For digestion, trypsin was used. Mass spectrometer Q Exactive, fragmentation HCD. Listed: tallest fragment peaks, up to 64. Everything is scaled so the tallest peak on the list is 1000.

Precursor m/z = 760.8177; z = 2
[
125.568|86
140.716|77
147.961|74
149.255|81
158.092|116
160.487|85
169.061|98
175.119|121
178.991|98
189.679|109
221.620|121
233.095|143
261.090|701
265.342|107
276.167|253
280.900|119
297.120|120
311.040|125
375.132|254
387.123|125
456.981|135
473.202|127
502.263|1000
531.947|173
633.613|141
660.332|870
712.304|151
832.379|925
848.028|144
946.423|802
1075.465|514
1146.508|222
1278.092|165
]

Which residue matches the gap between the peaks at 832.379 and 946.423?
The distance between the peaks is 114.044, which fits the residue mass of asparagine (N), 114.043.

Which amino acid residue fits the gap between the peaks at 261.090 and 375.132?
The gap equals 114.042 and corresponds to asparagine (N), which has a residue mass of 114.043.

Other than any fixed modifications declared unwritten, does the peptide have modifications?
None to report.

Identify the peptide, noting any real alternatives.
MENAENGDGTPETR
Posterior probability: 0.99

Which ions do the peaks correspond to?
{"y1": 175.119, "y2": 276.167, "y4": 502.263, "y6": 660.332, "y8": 832.379, "y9": 946.423, "y10": 1075.465, "y11": 1146.508, "b2": 261.090, "b3": 375.132, "y1-NH3": 158.092, "a2": 233.095}

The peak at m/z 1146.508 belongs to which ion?
The peak at m/z 1146.508 is y11: the last 11 residues (AENGDGTPETR), charge 1+.